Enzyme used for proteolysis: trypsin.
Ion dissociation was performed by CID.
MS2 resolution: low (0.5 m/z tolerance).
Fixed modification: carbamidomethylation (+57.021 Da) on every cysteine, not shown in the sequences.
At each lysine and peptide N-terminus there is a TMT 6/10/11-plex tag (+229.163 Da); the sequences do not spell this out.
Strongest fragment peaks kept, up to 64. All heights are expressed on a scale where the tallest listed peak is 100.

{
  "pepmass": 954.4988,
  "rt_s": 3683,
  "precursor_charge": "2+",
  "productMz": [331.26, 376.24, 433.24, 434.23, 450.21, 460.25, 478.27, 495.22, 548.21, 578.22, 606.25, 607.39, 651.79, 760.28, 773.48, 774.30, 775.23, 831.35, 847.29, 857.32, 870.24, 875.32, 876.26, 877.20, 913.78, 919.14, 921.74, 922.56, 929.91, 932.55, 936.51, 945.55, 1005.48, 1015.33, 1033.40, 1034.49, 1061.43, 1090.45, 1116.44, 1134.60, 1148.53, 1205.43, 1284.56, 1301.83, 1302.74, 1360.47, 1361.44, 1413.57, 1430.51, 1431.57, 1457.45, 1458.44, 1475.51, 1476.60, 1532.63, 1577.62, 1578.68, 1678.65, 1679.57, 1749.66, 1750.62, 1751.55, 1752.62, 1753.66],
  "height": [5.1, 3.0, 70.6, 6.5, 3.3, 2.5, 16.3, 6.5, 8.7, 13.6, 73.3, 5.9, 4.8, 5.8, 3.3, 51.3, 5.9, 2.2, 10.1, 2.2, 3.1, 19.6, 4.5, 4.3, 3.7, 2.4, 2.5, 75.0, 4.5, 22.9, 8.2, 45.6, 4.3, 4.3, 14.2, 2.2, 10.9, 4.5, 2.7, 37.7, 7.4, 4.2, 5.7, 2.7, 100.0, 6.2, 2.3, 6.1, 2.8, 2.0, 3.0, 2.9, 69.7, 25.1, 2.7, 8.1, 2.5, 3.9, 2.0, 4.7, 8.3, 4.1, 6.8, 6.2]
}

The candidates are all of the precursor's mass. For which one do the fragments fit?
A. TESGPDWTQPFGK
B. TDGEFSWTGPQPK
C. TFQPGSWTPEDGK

Option: C; peptide: TFQPGSWTPEDGK. Ion matches (b and y): 8 for A, 4 for B and 22 for C.

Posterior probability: 0.99
Identified fragments:
376.24	y1
433.24	y2
548.21	y3
774.30	y5
875.32	y6
1061.43	y7
1148.53	y8
1205.43	y9
1302.74	y10
651.79	y10++
1430.51	y11
1577.62	y12
331.26	b1
478.27	b2
606.25	b3
760.28	b5
847.29	b6
1033.40	b7
1134.60	b8
1360.47	b10
1475.51	b11
1532.63	b12
857.32	y6-H2O
1284.56	y10-H2O
1413.57	y11-NH3
460.25	b2-H2O
1015.33	b7-H2O
1116.44	b8-H2O
1457.45	b11-H2O
450.21	a2
578.22	a3
1005.48	a7
945.55	precursor-H2O++
434.23	y2 M+1
607.39	b3 M+1
775.23	y5 M+1
876.26	y6 M+1
1034.49	b7 M+1
1361.44	b10 M+1
1431.57	y11 M+1
1476.60	b11 M+1
1578.68	y12 M+1